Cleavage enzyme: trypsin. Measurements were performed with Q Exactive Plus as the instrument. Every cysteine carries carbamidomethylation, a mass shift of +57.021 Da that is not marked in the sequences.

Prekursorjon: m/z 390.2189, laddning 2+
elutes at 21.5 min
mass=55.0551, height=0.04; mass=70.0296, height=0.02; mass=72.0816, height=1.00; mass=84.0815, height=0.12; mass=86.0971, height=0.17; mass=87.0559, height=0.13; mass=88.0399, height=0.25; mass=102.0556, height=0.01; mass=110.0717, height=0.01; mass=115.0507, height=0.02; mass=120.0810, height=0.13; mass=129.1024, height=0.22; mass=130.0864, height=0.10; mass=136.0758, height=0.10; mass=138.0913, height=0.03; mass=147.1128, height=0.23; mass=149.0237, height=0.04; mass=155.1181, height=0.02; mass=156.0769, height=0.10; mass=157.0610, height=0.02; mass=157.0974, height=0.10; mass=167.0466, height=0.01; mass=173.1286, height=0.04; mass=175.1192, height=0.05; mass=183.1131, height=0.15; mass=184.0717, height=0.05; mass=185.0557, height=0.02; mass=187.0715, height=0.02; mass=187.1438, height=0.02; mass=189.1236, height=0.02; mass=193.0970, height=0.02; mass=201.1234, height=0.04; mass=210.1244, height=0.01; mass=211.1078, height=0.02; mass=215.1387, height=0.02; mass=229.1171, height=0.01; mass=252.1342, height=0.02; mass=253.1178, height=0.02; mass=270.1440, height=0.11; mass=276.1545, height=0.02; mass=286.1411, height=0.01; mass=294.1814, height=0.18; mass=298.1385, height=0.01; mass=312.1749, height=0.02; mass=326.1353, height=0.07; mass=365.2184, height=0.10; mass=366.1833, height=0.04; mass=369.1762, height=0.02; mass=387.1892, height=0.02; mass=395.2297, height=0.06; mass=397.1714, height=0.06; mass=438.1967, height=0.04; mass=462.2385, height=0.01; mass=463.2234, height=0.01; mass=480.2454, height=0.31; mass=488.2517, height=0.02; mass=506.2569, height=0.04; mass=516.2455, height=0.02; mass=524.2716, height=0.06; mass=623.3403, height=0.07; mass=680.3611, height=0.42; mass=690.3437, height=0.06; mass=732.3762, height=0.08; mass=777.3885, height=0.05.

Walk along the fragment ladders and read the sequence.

Since the precursor at m/z 390.2189 has charge 2+, its neutral mass is 778.423 Da.

y ladder, starting at 19.018 for water plus a proton, read from the C-terminus:
y1 147.1128: +128.0950 = K
y2 294.1814: +147.0686 = F
y3 395.2297: +101.0483 = T
y4 524.2716: +129.0419 = E
y5 623.3403: +99.0687 = V
y6 680.3611: +57.0208 = G
Remainder from the last y ion to MH+: 99.07 = V

Record: peptide VGVETFK, matched; mass 778.423 Da, calculated.

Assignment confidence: high
Peak identities: 72.0816 -> V immonium, 84.0815 -> K-NH3 immonium, 102.0556 -> E immonium, 120.0810 -> F immonium, 129.1024 -> a2, 130.0864 -> y1-NH3, 147.1128 -> y1, 157.0974 -> b2, 201.1234 -> internal VE-CO, 211.1078 -> internal VE-H2O, 229.1171 -> internal VE, 286.1411 -> internal GVE, 294.1814 -> y2, 312.1749 -> y5++, 387.1892 -> internal GVET, 395.2297 -> y3, 506.2569 -> y4-H2O, 524.2716 -> y4, 623.3403 -> y5, 680.3611 -> y6